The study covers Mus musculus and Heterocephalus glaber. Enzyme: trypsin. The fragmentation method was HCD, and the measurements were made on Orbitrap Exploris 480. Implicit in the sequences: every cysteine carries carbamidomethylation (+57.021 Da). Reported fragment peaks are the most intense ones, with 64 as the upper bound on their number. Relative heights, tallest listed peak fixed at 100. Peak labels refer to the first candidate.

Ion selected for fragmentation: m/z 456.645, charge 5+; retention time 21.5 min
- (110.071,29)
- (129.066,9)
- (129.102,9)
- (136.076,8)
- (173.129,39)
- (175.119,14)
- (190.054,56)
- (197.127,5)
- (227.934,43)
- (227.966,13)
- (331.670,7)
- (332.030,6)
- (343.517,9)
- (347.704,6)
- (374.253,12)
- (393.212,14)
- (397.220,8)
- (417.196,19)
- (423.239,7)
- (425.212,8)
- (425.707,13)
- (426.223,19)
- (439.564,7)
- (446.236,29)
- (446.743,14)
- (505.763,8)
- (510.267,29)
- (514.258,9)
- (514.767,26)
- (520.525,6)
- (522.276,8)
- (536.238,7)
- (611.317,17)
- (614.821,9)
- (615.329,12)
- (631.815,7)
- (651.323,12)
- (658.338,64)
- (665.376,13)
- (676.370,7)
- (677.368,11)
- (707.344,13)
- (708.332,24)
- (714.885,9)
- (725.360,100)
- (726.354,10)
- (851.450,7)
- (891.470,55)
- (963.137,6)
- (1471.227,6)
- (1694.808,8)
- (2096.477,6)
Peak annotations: 175.119 = y1, 374.253 = y3, 665.376 = y5, 891.470 = y7, 446.236 = y7++, 514.767 = y8++, 343.517 = y8+++, 614.821 = y10++, 658.338 = y11++, 714.885 = y12++, 851.450 = b9, 426.223 = b9++, 505.763 = y8-H2O++, 173.129 = a2, 425.212 = int. STVH, 110.071 = immonium H, 136.076 = immonium Y
Top candidate: TVKHGAGAEISTVHPEQYAKR, probability 90%
Mods: none
Calculated monoisotopic mass: 2278.1818 Da
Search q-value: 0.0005
Measured neutral mass: 2278.189 Da
Residues whose order the peaks leave open: T1-E9, T12-V13, P15-E16, Q17-Y18, A19-K20